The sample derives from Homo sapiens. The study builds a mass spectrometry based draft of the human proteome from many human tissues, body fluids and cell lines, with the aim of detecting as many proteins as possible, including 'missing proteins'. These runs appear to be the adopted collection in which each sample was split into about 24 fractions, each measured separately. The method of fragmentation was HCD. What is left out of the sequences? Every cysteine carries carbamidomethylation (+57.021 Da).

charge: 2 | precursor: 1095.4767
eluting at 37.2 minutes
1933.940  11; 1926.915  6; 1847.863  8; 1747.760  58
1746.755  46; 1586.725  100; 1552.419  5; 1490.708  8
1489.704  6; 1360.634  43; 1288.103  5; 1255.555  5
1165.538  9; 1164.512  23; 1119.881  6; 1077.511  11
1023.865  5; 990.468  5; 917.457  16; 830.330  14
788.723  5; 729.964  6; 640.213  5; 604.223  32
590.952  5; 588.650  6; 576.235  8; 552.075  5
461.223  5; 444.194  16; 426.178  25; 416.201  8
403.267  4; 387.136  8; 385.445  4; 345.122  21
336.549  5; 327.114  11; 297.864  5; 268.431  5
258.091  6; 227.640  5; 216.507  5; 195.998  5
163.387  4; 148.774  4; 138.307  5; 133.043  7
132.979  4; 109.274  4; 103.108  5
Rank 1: CPSVCPEPVSCPSTSCRPL
Confidence: 90%
Formula: C88H144N26O31S4
Theoretical neutral mass: 2188.9374 Da
Cleavages seen: 8 of 18
From protein: Keratin-associated protein 16-1 (KRTAP16-1, A8MUX0)
Species: Homo sapiens
Order taken from the database: C1-P2, P8-V9, S10-C11, P12-L19
Peak identities:
- y8, 917.457
- y10 +SC, 1164.512
- y12 +PV, 1360.634
- y13 +E, 1489.704
- y14 +P, 1586.725
- y15 +C, 1746.755
- b2 +CP, 258.091
- b3 +S, 345.122
- b4 +V, 444.194
- b5 +C, 604.223
- b7 +PE, 830.330
- b3-H2O, 327.114
- b4-H2O, 426.178
- a1, 133.043
- CPE internal, 387.136
- y13 13C, 1490.708
- y15 13C, 1747.760